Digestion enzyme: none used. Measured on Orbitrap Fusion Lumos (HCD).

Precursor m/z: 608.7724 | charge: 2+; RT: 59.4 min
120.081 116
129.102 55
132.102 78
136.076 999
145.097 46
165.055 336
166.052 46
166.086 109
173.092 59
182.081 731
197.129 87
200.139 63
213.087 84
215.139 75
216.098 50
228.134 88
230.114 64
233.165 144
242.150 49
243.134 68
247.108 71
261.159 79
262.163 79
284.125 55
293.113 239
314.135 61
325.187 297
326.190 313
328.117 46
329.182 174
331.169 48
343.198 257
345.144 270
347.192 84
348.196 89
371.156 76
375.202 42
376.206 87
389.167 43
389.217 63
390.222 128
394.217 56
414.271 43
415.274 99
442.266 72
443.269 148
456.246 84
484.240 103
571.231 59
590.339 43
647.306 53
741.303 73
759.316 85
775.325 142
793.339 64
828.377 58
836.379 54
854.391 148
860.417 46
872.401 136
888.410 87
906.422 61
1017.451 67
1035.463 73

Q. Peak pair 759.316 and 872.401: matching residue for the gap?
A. Gap of 113.085 observed, consistent with residue mass 113.084 for leucine or isoleucine (L/I).

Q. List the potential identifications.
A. ATESPDTGLYY
Est. probability: 0.99
Also possible: none in contention

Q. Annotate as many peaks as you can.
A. 182.081: y(1), 345.144: y(2), 828.377: y(7), 173.092: b(2), 389.167: b(4), 759.316: b(8), 872.401: b(9), 1035.463: b(10), 284.125: b(3)-H2O, 371.156: b(4)-H2O, 741.303: b(8)-H2O, 854.391: b(9)-H2O, 1017.451: b(10)-H2O, 145.097: a(2), 314.135: int ESP, 484.240: int PDTGL, 647.306: int PDTGLY, 136.076: immonium Y

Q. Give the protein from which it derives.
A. Nucleobindin-1 (NUCB1, Q02818), residues 41 to 51.